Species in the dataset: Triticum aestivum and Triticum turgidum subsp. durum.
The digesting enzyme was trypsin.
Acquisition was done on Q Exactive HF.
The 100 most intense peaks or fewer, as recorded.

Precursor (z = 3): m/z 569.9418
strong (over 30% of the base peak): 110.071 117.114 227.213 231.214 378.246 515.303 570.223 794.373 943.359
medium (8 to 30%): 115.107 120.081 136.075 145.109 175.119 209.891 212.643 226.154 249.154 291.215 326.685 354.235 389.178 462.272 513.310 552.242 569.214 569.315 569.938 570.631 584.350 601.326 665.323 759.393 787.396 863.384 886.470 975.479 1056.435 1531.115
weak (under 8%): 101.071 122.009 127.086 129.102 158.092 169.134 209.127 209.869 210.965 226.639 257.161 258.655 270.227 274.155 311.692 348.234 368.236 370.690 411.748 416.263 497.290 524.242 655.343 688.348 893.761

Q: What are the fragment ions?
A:
y1 +K[iTRAQ4plex]	291.215
y2 +S	378.246
y3 +H	515.303
y4^2+ +H	326.685
b1 +[iTRAQ4plex]-E	274.155
b2 +D	389.178
b3 +Y	552.242
b4 +L	665.323
b5 +E	794.373
b6 +C[Methylthio]	943.359
b7 +L	1056.435
y3-H2O	497.290
y3-H2O^2+	249.154
a3	524.242
precursor^3+	569.938
imm(H)	110.071
imm(Y)	136.075
tag ion	145.109
tag reporter	115.107
tag reporter	117.114

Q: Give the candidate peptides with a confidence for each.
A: [iTRAQ4plex]-EDYLEC[Methylthio]LHHSK[iTRAQ4plex] (confidence 99%)

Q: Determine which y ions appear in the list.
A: y1, y2, y3 and y4.

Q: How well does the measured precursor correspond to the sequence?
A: The theoretical m/z is 569.9406, which gives an error of +2.1 ppm.